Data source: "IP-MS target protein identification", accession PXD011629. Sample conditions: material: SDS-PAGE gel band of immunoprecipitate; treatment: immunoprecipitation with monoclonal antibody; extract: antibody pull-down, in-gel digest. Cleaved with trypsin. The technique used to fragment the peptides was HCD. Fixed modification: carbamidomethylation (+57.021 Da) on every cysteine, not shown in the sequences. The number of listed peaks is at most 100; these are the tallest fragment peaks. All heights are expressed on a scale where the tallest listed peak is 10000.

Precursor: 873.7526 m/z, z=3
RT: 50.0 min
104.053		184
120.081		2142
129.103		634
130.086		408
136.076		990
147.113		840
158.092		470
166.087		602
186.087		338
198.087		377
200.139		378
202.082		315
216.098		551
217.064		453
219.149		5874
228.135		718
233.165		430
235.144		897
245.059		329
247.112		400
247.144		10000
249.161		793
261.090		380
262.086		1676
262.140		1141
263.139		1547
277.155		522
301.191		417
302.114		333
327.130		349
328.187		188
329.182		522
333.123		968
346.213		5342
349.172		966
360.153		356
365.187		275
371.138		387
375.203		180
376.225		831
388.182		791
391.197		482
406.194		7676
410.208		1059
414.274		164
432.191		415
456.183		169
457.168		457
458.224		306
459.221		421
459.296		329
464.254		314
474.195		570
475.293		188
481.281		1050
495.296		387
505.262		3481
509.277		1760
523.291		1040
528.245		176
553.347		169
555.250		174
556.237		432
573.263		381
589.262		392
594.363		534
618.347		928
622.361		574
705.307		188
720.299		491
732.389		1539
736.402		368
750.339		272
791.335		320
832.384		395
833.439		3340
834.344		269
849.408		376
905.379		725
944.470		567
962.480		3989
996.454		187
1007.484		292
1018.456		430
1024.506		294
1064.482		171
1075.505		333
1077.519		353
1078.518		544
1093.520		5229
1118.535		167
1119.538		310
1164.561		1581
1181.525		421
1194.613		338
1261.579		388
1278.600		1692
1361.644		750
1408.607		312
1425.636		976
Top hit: VFVYINSGSGAVM[Oxidation]NAMETNLVGSDK 99%
Modifications: oxidation on M13
Share of listed intensity explained: 86%
Backbone bonds with an ion: 19 of 24
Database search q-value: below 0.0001
Source protein: Integrin alpha-4 (ITGA4, P13612)
Taxon: Homo sapiens
Residues the ladder does not order: V1-F2, S7-G10, A11-V12
Explained peaks: 104.053 -> imm(M); 120.081 -> imm(F); 129.103 -> y1-H2O; 130.086 -> y1-NH3; 136.076 -> imm(Y); 147.113 -> y1; 158.092 -> int NA-CO; 166.087 -> y3-H2O++; 186.087 -> int NA; 198.087 -> int TN-H2O; 200.139 -> int IN-CO; 202.082 -> int NS; 216.098 -> int TN; 219.149 -> a2; 228.135 -> int IN; 235.144 -> int VY-CO; 247.112 -> int VM[Oxidation]; 247.144 -> b2; 249.161 -> int YI-CO; 261.090 -> int ME; 262.086 -> int M[Oxidation]N; 262.140 -> y2; 263.139 -> int VY; 277.155 -> int YI; 329.182 -> int TNL; 333.123 -> int M[Oxidation]NA; 346.213 -> b3; 349.172 -> y3; 376.225 -> int VYI; 388.182 -> y4-H2O; 391.197 -> int YIN; 406.194 -> y4; 410.208 -> int FVY; 432.191 -> int AVM[Oxidation]N; 458.224 -> int ETNL; 481.281 -> a4; 505.262 -> y5; 509.277 -> b4; 523.291 -> int FVYI; 594.363 -> a5; 618.347 -> y6; 622.361 -> b5; 732.389 -> y7; 736.402 -> b6; 833.439 -> y8; 944.470 -> y9-H2O; 962.480 -> y9; 1007.484 -> b10-NH3; 1024.506 -> b10; 1075.505 -> y10-H2O; 1078.518 -> b11-NH3; 1093.520 -> y10; 1164.561 -> y11; 1194.613 -> b12; 1261.579 -> y12-NH3; 1278.600 -> y12; 1361.644 -> y13-CH4SO; 1408.607 -> y13-NH3; 1425.636 -> y13